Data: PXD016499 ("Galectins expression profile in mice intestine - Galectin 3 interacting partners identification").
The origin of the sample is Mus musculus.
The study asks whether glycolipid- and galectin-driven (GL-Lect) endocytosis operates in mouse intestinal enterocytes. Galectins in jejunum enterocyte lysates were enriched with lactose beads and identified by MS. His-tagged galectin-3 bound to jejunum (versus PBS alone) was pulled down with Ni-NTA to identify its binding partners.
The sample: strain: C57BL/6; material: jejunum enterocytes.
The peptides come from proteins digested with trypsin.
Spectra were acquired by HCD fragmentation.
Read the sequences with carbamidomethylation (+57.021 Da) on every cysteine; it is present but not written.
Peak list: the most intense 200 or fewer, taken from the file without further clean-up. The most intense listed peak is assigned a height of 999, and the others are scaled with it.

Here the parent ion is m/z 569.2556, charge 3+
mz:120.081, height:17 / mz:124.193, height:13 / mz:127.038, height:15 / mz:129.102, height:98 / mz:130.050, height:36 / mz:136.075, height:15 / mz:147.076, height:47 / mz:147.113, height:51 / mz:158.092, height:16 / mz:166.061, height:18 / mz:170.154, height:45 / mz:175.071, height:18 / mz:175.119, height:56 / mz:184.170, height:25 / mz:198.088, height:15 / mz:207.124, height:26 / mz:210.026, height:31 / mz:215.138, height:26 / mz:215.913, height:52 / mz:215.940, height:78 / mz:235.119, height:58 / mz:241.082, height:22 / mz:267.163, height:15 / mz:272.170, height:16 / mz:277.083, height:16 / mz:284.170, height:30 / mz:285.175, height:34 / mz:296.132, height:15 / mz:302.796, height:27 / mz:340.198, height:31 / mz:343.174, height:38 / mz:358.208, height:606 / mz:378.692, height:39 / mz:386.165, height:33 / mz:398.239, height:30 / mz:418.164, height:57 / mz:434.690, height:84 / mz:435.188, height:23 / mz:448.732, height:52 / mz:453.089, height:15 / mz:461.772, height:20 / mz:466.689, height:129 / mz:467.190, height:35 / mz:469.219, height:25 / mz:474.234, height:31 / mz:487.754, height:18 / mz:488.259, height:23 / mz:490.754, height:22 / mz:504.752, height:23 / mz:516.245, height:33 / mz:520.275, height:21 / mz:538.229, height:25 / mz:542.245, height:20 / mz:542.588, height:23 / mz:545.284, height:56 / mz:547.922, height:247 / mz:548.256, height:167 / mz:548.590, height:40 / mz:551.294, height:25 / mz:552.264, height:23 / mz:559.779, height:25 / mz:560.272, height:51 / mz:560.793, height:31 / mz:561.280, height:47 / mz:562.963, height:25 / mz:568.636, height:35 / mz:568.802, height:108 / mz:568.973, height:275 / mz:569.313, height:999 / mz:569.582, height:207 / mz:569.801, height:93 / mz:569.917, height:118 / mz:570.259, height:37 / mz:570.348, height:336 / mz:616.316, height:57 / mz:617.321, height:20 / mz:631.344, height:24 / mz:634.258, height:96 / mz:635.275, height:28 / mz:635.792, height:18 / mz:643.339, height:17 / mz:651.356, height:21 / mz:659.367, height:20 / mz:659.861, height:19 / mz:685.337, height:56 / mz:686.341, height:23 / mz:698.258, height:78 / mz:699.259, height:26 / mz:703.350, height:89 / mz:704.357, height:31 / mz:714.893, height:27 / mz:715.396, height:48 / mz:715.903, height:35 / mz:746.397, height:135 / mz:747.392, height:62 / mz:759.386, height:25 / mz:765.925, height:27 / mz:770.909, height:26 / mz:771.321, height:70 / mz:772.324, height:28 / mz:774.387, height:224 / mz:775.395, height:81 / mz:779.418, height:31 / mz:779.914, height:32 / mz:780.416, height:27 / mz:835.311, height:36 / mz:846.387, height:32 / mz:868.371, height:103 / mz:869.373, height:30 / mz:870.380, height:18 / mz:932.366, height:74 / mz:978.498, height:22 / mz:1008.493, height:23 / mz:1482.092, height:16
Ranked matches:
* RYPAGASAPHCEM(ox)SR	confident, 99%
Modified residues: oxidation on M13 | Formula: C69H108N24O23S2 | Calculated monoisotopic mass: 1704.7461 Da | Precursor error: -0.6 ppm | Backbone bonds with an ion: 9 of 14 | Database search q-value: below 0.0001 | Measured neutral mass: 1704.745 Da | Residues the ladder does not order: R1-A4, E12-S14
Assignments: imm(Y) 136.075; y1-NH3 158.092; y1 175.119; b7-H2O++ 343.174; b8-H2O++ 378.692; y6-CH4SO++ 386.165; y6++ 418.164; y7-CH4SO++ 434.690; y7-CH4SO++ isotope 435.188; y7++ 466.689; y7++ isotope 467.190; b4 488.259; b10++ 504.752; y4 538.229; b5 545.284; parent-CH4SO+++ 547.922; parent-CH4SO+++ isotope 548.256; parent-CH4SO+++ 2nd isotope 548.590; b6 616.316; b6 isotope 617.321; y5-CH4SO 634.258; b7-H2O 685.337; b7-H2O isotope 686.341; y5 698.258; y5 isotope 699.259; b7 703.350; b7 isotope 704.357; a8 746.397; y6-CH4SO 771.321; y6-CH4SO isotope 772.324; b8 774.387; b8 isotope 775.395; y6 835.311; y7-CH4SO 868.371; y7-CH4SO isotope 869.373; y7-CH4SO 2nd isotope 870.380; y7 932.366; b10 1008.493